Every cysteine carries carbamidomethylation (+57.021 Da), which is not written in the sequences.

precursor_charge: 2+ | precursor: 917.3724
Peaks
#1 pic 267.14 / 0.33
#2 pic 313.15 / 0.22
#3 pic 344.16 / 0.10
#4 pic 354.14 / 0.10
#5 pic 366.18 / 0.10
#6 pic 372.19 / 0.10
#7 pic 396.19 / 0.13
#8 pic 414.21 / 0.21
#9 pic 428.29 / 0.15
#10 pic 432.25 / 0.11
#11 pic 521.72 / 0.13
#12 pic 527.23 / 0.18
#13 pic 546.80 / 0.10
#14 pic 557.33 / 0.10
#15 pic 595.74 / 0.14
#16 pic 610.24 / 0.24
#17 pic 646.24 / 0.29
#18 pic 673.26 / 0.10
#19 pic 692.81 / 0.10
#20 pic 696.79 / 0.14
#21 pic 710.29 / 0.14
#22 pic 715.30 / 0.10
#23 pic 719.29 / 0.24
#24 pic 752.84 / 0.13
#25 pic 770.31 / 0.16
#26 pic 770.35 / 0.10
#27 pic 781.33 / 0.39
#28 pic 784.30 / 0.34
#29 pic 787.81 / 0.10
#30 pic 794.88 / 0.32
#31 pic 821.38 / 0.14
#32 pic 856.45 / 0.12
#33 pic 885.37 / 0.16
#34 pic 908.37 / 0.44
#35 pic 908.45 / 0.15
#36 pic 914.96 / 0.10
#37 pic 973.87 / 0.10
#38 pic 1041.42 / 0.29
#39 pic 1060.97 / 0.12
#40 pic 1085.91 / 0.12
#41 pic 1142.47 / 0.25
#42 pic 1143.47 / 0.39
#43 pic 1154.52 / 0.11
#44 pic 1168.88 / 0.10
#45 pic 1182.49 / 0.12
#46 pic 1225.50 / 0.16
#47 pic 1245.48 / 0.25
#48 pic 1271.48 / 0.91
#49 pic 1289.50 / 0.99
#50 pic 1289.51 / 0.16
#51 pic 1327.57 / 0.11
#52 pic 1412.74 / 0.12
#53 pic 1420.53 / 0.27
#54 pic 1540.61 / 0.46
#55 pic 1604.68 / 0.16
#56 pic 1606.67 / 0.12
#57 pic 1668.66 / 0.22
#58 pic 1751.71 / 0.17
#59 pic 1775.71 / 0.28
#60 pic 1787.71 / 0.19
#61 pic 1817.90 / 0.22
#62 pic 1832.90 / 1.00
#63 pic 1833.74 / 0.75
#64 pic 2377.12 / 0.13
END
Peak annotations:
y2 +TF 267.14
y3 +F 414.21
b3 +PSQ 313.15
b6 +MEH 710.29
b7 +A 781.33
b9 +ME 1041.42
b10 +T 1142.47
b11 +M[+15.9949] 1289.50
b12 +M 1420.53
b13^2 +F 784.30
b14 +T 1668.66
y3-H2O 396.19
y4-H2O 527.23
b11-CH4SO 1225.50
b11-H2O 1271.48
prec-CH4SO^2 885.37
prec-H2O^2 908.37
prec 1833.74
Top hit: PSQMEHAMETM[+15.9949]MFTF
Match probability: 0.90
Modifications: oxidation on M11
Mass error: +3.3 ppm
From protein: Protein S100-A10 (S100A10, P60903)
Protein positions: 2-16
Observed mass: 1832.730 Da
Termini: one end was not made by the enzyme

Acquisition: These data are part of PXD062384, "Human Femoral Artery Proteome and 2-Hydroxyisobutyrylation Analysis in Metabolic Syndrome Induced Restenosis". Sample from Homo sapiens. The sample was digested using trypsin. Instrument used: timsTOF Pro. Charge deconvolution was applied to those fragments whose charge was readable.